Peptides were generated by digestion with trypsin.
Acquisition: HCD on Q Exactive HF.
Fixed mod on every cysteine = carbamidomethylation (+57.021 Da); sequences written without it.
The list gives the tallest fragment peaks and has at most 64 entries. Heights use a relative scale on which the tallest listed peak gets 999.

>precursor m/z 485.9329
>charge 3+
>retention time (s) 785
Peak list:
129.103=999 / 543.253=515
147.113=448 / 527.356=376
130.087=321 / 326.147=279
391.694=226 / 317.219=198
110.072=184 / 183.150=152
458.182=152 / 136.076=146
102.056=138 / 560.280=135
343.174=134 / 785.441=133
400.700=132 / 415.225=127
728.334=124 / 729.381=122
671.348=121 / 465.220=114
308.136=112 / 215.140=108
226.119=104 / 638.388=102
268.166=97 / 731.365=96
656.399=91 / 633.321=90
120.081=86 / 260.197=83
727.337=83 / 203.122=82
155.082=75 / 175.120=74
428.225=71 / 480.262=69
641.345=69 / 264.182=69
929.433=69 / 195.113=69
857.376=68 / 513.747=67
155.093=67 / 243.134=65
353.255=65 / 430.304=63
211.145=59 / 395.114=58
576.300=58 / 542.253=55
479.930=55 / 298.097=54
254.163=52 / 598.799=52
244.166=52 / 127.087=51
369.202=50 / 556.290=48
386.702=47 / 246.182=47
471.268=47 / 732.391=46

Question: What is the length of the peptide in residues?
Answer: Number of residues: 13.

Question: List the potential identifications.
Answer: RPSSDKEEPIGLK
Match probability: 0.99
Other candidates: none found

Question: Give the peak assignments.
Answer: 102.056 is imm(E), 129.103 is y1-18, 130.087 is y1-17, 147.113 is y1, 183.150 is internal PI-28, 211.145 is internal PI, 254.163 is b2, 260.197 is y2, 264.182 is y5^2, 268.166 is internal PIG, 317.219 is y3, 391.694 is b7-18^2, 400.700 is b7^2, 428.225 is b4, 430.304 is y4, 465.220 is b8^2, 479.930 is parent-18^3, 480.262 is parent-18^3 isotope, 513.747 is b9^2, 527.356 is y5, 543.253 is b5, 598.799 is b11^2, 638.388 is y6-18, 641.345 is y12-18^2, 656.399 is y6, 671.348 is b6, 785.441 is y7, 929.433 is b8

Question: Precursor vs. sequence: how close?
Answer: The calculated m/z equals 485.9316; accordingly, the error equals +2.7 ppm.